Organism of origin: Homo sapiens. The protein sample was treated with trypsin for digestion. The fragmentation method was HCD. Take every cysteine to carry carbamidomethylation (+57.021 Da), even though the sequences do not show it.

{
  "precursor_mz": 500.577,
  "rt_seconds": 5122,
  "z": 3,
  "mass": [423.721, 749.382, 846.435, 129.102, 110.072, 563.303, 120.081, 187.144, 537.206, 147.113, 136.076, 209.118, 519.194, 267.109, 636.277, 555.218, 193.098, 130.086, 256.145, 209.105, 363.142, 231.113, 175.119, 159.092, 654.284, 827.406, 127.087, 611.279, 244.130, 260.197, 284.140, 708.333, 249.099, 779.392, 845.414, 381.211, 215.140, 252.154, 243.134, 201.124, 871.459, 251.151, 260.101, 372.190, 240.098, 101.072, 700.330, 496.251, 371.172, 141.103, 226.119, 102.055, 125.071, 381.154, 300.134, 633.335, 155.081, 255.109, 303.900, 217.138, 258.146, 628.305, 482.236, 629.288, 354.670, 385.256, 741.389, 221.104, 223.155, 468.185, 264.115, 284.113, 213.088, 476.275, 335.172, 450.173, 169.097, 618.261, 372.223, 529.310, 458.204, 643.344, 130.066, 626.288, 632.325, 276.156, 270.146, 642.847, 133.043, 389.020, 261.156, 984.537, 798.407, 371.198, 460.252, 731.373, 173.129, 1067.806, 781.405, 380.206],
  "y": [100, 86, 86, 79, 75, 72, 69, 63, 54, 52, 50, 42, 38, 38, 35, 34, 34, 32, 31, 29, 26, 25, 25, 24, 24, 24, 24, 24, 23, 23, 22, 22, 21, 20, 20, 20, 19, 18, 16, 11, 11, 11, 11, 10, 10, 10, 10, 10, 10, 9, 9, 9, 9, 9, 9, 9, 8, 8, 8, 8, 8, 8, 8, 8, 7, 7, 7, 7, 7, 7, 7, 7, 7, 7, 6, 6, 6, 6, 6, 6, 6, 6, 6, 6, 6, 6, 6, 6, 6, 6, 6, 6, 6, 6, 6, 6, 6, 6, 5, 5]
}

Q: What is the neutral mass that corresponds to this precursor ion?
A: The m/z less the proton mass (1.00728), all multiplied by 3, is 1498.709 Da.

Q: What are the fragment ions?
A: y7++ at 423.721, y6 at 749.382, y7 at 846.435, y1-H2O at 129.102, imm. H at 110.072, y5 at 563.303, b5-H2O at 537.206, y1 at 147.113, b2 at 267.109, b6-H2O at 636.277, b5 at 555.218, y1-NH3 at 130.086, internal PW-CO at 256.145, b3-H2O at 363.142, imm. W at 159.092, b6 at 654.284, internal PW at 284.140, b2-H2O at 249.099, internal LE-CO at 215.140, internal LE at 243.134, internal SL at 201.124, internal PWSSLE at 700.330, internal PWS at 371.172, a1 at 102.055, b3 at 381.154, y2-H2O at 258.146, b4 at 468.185, y4 at 476.275, b4-H2O at 450.173, internal PWSS at 458.204, y2-NH3++ at 130.066, a6 at 626.288, y2 at 276.156, y6-H2O at 731.373, internal SL-CO at 173.129

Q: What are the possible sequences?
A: EHNSSVPWSSLEK (99%)

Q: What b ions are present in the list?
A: b2, b3, b4, b5 and b6.

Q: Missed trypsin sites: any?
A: Missed sites: 0.